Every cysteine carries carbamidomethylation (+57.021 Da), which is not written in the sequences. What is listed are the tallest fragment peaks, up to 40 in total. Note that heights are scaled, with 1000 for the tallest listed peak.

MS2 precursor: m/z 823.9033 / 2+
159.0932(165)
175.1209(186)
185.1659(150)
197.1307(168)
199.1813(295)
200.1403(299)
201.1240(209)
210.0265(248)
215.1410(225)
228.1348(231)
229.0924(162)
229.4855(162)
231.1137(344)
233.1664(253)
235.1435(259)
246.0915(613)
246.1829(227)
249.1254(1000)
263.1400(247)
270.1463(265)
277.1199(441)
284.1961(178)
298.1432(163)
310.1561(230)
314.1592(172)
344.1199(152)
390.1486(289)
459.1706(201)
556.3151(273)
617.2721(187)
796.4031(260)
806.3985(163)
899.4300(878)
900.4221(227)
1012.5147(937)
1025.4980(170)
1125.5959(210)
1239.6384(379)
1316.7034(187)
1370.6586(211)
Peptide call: EFMNIINNDYFVK
Confidence: 0.99
Competing matches: -
Modified residues: none | Theoretical neutral mass: 1645.7810 Da | Backbone bonds with an ion: 7 of 12 | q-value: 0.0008 | Measured neutral mass: 1645.792 Da
Peak assignments: 200.1403 (int NI-28); 228.1348 (int NI); 229.0924 (int NN); 246.0915 (int MN); 246.1829 (y2); 249.1254 (a2); 277.1199 (b2); 344.1199 (int NND); 390.1486 (b3-18); 556.3151 (y4); 617.2721 (b5-18); 899.4300 (y7); 1012.5147 (y8); 1125.5959 (y9); 1239.6384 (y10)

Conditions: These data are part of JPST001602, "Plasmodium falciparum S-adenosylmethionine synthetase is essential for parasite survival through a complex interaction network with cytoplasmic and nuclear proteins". Sample conditions: organism: Plasmodium falciparum; strain: NF54; extract: streptavidin pull-down of biotinylated proteins; method: nanoLC-MS/MS Orbitrap Exploris 480 DDA positive mode. The proteins had been digested by trypsin. The method of fragmentation was HCD.